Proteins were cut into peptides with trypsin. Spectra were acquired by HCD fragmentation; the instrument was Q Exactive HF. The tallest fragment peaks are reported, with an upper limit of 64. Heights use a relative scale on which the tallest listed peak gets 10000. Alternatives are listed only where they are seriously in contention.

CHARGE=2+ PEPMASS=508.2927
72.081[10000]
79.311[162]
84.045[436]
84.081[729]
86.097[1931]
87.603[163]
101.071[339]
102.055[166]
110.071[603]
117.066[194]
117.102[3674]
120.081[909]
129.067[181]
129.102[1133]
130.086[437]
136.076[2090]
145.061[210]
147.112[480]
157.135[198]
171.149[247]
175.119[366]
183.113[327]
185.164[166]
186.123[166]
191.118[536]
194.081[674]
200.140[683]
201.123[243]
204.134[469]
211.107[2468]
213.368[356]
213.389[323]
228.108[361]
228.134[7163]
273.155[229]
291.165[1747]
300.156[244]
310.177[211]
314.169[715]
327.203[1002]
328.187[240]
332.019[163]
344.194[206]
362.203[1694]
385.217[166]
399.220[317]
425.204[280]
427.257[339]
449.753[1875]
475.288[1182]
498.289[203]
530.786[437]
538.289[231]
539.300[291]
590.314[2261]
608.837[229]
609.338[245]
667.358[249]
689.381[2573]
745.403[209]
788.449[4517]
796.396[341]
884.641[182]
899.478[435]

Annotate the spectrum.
{"147.112": "y1 +K", "204.134": "y2 +G", "291.165": "y3 +S", "362.203": "y4 +A", "475.288": "y5 +I", "590.314": "y6 +D", "689.381": "y7 +V", "788.449": "y8 +V", "228.134": "b2 +VQ", "327.203": "b3 +V", "129.102": "y1-18", "130.086": "y1-17", "186.123": "y2-18", "273.155": "y3-18", "344.194": "y4-18", "899.478": "y9-17", "449.753": "y9-18^2", "211.107": "b2-17", "310.177": "b3-17", "200.140": "a2", "117.066": "int(SG-28)", "145.061": "int(SG)", "300.156": "int(DIA)", "314.169": "int(VVD)", "328.187": "int(VDI)", "399.220": "int(VDIA)", "427.257": "int(VVDI)", "72.081": "immonium V", "84.045": "immonium Q-17", "84.081": "immonium K-17", "86.097": "immonium L/I", "101.071": "immonium Q"}

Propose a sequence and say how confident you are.
VQVVDIASGK [99%]

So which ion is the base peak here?
What appears at m/z 72.081 is immonium V, namely the immonium ion of valine.

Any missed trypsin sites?
It has none.

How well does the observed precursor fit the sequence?
The expected m/z is 508.2928, making the error -0.1 ppm.